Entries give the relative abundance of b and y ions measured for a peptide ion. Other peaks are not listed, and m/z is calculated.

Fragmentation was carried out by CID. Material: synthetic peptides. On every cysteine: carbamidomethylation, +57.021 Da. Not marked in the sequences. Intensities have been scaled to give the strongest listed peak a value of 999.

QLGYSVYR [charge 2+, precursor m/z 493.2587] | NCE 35
175.12 49 y(1)
242.15 107 b(2)
299.17 9 b(3)
338.18 402 y(2)
344.18 45 y(5)++
429.23 20 y(7)++
437.25 168 y(3)
462.23 34 b(4)
524.28 999 y(4)
549.27 3 b(5)
648.34 3 b(6)
687.35 59 y(5)
744.37 340 y(6)
811.40 22 b(7)
857.45 15 y(7)

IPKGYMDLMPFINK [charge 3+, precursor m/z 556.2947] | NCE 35
170.12 7 b(3)++
211.14 10 b(2)
261.16 38 y(2)
261.16 38 y(4)++
280.17 6 b(5)++
309.68 229 y(5)++
339.24 14 b(3)
374.24 46 y(3)
375.20 94 y(6)++
396.26 24 b(4)
403.20 53 b(7)++
431.75 35 y(7)++
459.74 206 b(8)++
489.26 59 y(8)++
521.31 122 y(4)
525.26 999 b(9)++
559.32 5 b(5)
573.79 79 b(10)++
618.36 966 y(5)
636.31 43 y(10)++
647.32 54 b(11)++
690.36 67 b(6)
703.86 195 b(12)++
728.87 49 y(12)++
749.40 157 y(6)
777.40 146 y(13)++
805.39 147 b(7)
862.49 14 y(7)
918.48 153 b(8)
977.51 9 y(8)
1049.52 99 b(9)
1108.55 3 y(9)

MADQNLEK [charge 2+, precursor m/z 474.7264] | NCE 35
147.11 38 y(1)
203.08 254 b(2)
252.14 4 y(4)++
276.16 104 y(2)
316.17 12 y(5)++
318.11 81 b(3)
373.69 31 y(6)++
389.24 60 y(3)
409.21 62 y(7)++
446.17 79 b(4)
503.28 92 y(4)
560.21 25 b(5)
631.34 108 y(5)
673.30 63 b(6)
746.37 999 y(6)
802.34 100 b(7)
817.41 562 y(7)

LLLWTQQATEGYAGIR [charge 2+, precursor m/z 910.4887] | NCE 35
288.20 29 y(2)
340.26 92 b(3)
345.22 253 y(3)
416.26 427 y(4)
469.24 19 y(9)++
526.34 172 b(4)
533.27 7 y(10)++
579.32 234 y(5)
597.30 45 y(11)++
627.39 101 b(5)
636.35 999 y(6)
647.82 45 y(12)++
740.86 539 y(13)++
755.45 166 b(6)
765.39 437 y(7)
797.40 511 y(14)++
853.95 25 y(15)++
866.44 898 y(8)
883.50 296 b(7)
937.47 955 y(9)
954.54 231 b(8)
1055.59 109 b(9)
1065.53 681 y(10)
1184.63 252 b(10)
1193.59 557 y(11)
1241.65 98 b(11)
1294.64 895 y(12)
1404.72 211 b(12)
1475.75 161 b(13)
1480.72 231 y(13)
1532.77 34 b(14)
1593.80 43 y(14)
1645.86 108 b(15)

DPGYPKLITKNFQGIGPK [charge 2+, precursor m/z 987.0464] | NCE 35
301.19 2 y(3)
414.27 1 y(4)
433.17 2 b(4)
471.29 5 y(5)
530.22 1 b(5)
545.31 1 y(10)++
557.32 1 b(10)++
599.35 2 y(6)
601.85 1 y(11)++
658.32 3 b(6)
658.39 3 y(12)++
722.44 2 y(13)++
746.42 4 y(7)
770.96 86 y(14)++
771.40 86 b(7)
780.41 1 b(14)++
836.96 2 b(15)++
852.50 21 y(15)++
860.46 16 y(8)
865.47 7 b(16)++
881.01 68 y(16)++
884.49 6 b(8)
913.99 5 b(17)++
929.53 999 y(17)++
988.56 1 y(9)
1089.61 18 y(10)
1113.63 3 b(10)
1202.69 14 y(11)
1227.67 1 b(11)
1315.77 10 y(12)
1374.74 1 b(12)
1443.87 2 y(13)
1502.80 1 b(13)
1540.92 11 y(14)
1559.82 2 b(14)
1672.91 3 b(15)
1703.98 1 y(15)
1729.93 1 b(16)
1858.06 1 y(17)

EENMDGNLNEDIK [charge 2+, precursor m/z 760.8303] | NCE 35
259.09 28 b(2)
260.20 99 y(2)
373.14 98 b(3)
375.22 154 y(3)
423.22 1 y(7)++
504.18 304 b(4)
504.27 304 y(4)
509.25 1 y(9)++
574.77 53 y(10)++
618.31 658 y(5)
619.20 251 b(5)
631.79 284 y(11)++
676.22 32 b(6)
696.31 17 y(12)++
731.39 400 y(6)
790.27 45 b(7)
845.44 148 y(7)
902.46 832 y(8)
903.35 277 b(8)
1017.39 999 b(9)
1017.48 999 y(9)
1146.44 70 b(10)
1148.53 191 y(10)
1261.46 137 b(11)
1262.57 206 y(11)
1374.55 108 b(12)

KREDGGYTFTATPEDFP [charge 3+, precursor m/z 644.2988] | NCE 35
263.14 21 y(2)
265.14 2 b(4)++
285.20 12 b(2)
322.16 4 b(6)++
378.17 5 y(3)
403.69 7 b(7)++
414.25 9 b(3)
454.22 10 b(8)++
507.21 12 y(4)
527.75 19 b(9)++
529.27 49 b(4)
578.28 72 b(10)++
586.29 83 b(5)
604.26 45 y(5)
613.79 62 b(11)++
643.32 1 b(6)
664.32 87 b(12)++
705.31 33 y(6)
712.84 10 b(13)++
776.35 23 y(7)
777.37 31 b(14)++
806.38 11 b(7)
834.88 242 b(15)++
877.39 8 y(8)
907.43 31 b(8)
908.41 999 b(16)++
1024.46 7 y(9)
1054.50 5 b(9)
1125.51 1 y(10)
1155.54 4 b(10)
1226.58 1 b(11)
1288.57 1 y(11)
1327.63 1 b(12)
1402.62 1 y(13)
1517.64 1 y(14)
1646.69 1 y(15)

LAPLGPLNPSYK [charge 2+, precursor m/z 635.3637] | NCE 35
185.13 1 b(2)
282.18 7 b(3)
310.18 2 y(2)
361.20 1 y(6)++
395.27 18 b(4)
397.21 1 y(3)
438.23 1 y(8)++
452.29 46 b(5)
494.26 20 y(4)
543.30 999 y(10)++
549.34 1 b(6)
578.82 13 y(11)++
608.30 6 y(5)
662.42 4 b(7)
721.39 1 y(6)
776.47 14 b(8)
818.44 76 y(7)
873.52 1 b(9)
875.46 71 y(8)
960.55 1 b(10)
988.55 7 y(9)
1085.60 17 y(10)
1123.61 2 b(11)
1156.64 1 y(11)